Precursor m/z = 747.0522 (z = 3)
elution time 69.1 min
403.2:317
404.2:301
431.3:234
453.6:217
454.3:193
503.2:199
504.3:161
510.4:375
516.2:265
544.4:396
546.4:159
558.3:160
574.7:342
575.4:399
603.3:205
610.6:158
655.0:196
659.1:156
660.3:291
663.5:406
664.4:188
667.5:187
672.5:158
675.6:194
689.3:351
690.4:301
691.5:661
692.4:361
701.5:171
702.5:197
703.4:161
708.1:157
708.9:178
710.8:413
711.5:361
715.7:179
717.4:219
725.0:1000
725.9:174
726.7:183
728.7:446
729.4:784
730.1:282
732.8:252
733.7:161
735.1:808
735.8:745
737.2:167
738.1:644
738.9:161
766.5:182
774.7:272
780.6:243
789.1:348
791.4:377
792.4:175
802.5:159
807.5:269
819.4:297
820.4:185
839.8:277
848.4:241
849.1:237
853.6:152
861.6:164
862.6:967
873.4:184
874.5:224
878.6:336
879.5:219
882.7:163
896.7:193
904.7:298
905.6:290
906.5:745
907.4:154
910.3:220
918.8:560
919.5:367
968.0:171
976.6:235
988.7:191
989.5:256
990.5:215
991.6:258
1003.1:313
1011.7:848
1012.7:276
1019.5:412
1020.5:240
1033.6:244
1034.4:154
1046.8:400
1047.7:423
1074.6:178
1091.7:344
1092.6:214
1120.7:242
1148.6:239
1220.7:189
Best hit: SYSVVVIGGGATGTGTARDLAMR [85%]
Error: -3.5 ppm | Bond coverage: 2 of 22 | Observed mass: 2238.135 Da | Order taken from the database: S1-G9, A11-R23
Ion assignments:
546.4 b12++ or y10++
574.7 y11++ or b13++
689.3 y14++
862.6 b9
919.5 b10
1091.7 y10 or b12
1148.6 y11 or b13

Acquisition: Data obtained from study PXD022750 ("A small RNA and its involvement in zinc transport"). The sample was sourced from Haloferax volcanii. Recorded for this sample: strain: H66; genotype: wild type; material: cells; extract: cytosolic fraction; medium: Hv-Ca medium with uracil; time: exponential phase (OD650 0.6-0.74). Protease for the digest: trypsin. Instrument and fragmentation method: LTQ Orbitrap Velos, CID. Expect fragment mass errors of up to 0.5 m/z.